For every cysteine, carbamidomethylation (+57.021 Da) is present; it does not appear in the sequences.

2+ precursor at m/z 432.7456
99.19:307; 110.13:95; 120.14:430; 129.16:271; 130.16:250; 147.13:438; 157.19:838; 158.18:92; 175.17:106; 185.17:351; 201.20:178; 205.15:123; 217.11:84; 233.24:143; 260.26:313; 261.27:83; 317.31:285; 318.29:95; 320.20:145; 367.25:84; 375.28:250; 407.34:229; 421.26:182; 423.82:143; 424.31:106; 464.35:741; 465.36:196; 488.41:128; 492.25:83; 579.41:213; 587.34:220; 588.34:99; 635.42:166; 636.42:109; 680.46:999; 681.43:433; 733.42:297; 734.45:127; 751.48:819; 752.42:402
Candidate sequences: {"LATDFGLK": "confident"}
Mods: none; Chemical formula: C40H65N9O12; Theoretical neutral mass: 863.4753 Da; Mass error: +1.6 ppm; Matched intensity: 70%; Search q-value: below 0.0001; Protein: Small ribosomal subunit protein uS3 (rps3, A9A5I9); Neutral mass: 863.477 Da
Assignments:
mz,ion
680.46,y6
157.19,a2
751.48,y7
464.35,y4
147.13,y1
681.43,y6 13C
120.14,immonium F
752.42,y7 13C
185.17,b2
260.26,y2
733.42,y7-H2O
317.31,y3
129.16,y1-H2O
587.34,b6-H2O
579.41,y5
465.36,y4 13C
423.82,p-H2O++
588.34,b6-H2O 13C

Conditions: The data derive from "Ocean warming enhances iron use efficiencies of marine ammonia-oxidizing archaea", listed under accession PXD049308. The material is from Nitrosopumilus maritimus SCM1. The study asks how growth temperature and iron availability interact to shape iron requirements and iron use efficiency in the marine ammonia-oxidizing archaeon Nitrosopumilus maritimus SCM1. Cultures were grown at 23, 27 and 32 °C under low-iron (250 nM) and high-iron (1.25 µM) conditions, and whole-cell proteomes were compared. The digestion used trypsin. Acquisition instrument: Orbitrap Fusion. Fragments were measured at unit resolution, so match them within 0.5 m/z.